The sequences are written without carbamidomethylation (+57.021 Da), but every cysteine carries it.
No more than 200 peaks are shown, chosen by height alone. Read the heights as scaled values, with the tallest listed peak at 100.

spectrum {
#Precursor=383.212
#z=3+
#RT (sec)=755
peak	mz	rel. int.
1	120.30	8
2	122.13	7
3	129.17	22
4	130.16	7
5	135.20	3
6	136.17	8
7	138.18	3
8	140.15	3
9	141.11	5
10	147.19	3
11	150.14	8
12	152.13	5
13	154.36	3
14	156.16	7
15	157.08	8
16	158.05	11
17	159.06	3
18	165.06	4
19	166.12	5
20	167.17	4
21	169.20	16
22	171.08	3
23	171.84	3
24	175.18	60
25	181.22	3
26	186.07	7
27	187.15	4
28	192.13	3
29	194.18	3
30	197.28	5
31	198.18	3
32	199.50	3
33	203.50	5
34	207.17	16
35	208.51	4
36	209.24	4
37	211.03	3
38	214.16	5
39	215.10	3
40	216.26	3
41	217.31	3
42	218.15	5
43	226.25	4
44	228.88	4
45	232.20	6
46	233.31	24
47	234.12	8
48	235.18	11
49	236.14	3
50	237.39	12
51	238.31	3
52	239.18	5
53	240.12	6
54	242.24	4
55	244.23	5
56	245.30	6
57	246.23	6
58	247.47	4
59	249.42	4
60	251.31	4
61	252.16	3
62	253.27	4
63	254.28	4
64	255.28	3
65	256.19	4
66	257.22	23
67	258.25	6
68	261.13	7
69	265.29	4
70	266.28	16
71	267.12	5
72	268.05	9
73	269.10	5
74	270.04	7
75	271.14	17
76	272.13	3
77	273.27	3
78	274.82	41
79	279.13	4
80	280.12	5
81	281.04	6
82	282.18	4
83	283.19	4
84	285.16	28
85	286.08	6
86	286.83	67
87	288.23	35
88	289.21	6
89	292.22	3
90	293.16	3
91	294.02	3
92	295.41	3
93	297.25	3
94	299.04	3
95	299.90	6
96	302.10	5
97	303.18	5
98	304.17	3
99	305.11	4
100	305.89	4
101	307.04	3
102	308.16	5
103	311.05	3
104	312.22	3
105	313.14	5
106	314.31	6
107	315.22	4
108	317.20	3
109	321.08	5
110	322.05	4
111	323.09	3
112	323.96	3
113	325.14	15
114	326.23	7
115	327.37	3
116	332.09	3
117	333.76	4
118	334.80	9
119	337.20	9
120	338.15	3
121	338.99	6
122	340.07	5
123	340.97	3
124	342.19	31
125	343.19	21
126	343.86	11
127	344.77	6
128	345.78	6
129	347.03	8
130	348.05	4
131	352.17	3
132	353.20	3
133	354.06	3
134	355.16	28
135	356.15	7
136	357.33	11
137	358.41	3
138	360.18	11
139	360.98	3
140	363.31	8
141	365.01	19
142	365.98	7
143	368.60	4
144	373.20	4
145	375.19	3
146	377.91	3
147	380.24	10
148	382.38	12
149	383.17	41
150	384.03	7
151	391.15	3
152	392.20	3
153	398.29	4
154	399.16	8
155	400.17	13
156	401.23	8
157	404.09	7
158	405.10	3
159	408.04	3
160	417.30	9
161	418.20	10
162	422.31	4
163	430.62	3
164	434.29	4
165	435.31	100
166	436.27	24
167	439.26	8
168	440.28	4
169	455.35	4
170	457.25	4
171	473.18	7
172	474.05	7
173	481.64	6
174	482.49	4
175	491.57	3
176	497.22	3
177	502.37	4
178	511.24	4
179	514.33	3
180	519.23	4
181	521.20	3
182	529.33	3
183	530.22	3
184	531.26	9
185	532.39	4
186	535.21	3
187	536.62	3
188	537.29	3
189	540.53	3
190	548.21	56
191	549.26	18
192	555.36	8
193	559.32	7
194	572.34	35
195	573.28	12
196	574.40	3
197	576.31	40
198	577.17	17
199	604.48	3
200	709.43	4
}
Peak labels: y1 +R = 175.18; y2 +L = 288.23; y3 +F = 435.31; y4 +H = 572.34; y4++ = 286.83; y5 +H = 709.43; y5++ = 355.16; b2 +GQ = 186.07; b3 +R = 342.19; b4 +P = 439.26; b5 +H = 576.31; b6++ +H = 357.33; y1-H2O = 157.08; y3-H2O = 417.30; y4-NH3 = 555.36; b3-NH3 = 325.14; a2 or y1-NH3 = 158.05; y3 M+1 = 436.27; y4 M+1 = 573.28; b5 M+1 = 577.17
Sequences that fit:
- GQRPHHFLR [99%]
Intensity explained: 32%; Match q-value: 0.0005; Protein: Tryptophan--tRNA ligase, cytoplasmic (WARS1, P23381); Cleavage: one end was not made by the enzyme

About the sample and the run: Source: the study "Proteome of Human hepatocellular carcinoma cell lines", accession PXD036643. Taxonomy: Homo sapiens. The peptides result from digestion with trypsin. MS2 spectra: HCD, acquired on Q Exactive HF. Expect fragment mass errors of up to 0.5 m/z.